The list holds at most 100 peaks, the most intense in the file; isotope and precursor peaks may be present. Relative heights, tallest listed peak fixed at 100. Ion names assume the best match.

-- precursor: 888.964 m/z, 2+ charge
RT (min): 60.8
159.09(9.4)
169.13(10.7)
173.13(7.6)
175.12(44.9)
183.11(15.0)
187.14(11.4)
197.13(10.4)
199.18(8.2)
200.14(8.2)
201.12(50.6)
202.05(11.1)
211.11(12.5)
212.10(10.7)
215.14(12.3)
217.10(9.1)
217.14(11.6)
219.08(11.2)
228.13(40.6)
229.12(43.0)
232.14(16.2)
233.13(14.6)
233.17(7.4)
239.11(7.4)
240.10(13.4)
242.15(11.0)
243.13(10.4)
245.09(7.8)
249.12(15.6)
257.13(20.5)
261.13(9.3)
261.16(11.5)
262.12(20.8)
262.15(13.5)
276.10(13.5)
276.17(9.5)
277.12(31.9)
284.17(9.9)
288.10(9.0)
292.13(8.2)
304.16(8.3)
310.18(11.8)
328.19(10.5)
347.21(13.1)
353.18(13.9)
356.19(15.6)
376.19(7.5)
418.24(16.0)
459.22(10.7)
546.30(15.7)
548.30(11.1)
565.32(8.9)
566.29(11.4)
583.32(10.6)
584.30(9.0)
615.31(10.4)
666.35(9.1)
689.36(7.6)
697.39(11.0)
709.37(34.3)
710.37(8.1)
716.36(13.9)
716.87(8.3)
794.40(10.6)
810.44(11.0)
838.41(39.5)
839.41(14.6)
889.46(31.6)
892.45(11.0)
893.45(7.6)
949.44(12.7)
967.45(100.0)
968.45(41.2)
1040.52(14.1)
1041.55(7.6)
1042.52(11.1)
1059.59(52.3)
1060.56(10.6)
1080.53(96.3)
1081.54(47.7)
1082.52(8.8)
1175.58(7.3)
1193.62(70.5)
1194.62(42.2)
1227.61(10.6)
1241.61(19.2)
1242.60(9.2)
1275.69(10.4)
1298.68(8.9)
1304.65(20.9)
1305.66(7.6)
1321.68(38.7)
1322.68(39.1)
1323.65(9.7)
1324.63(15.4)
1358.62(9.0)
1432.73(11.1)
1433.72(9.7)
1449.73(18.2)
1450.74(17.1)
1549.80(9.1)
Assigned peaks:
mz,ion
175.12,y1
200.14,a2
211.11,b2-NH3
228.13,b2
276.17,y2
310.18,b3-NH3
347.21,y3
418.24,y4
546.30,y5
566.29,b5-H2O
584.30,b5
697.39,b6
709.37,y6
710.37,y6 M+1
838.41,y7
839.41,y7 M+1
949.44,y8-H2O
967.45,y8
968.45,y8 M+1
1080.53,y9
1081.54,y9 M+1
1193.62,y10
1194.62,y10 M+1
1304.65,y11-NH3
1305.66,y11-NH3 M+1
1321.68,y11
1322.68,y11 M+1
1549.80,y13
Assignment: QVVEQLIEEYQAATR
Certainty: very likely, 95%
Not ruled out: none
Modifications: none
Calculated monoisotopic mass: 1775.9054 Da
Share of listed intensity explained: 46%
Cleavages seen: 12 of 14
Precursor neutral mass: 1775.913 Da

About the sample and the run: Conditions of this sample: organism: Pseudodiploria strigosa; material: coral nubbin (tissue with skeleton). The protease here was trypsin. The data come from Orbitrap Fusion Lumos.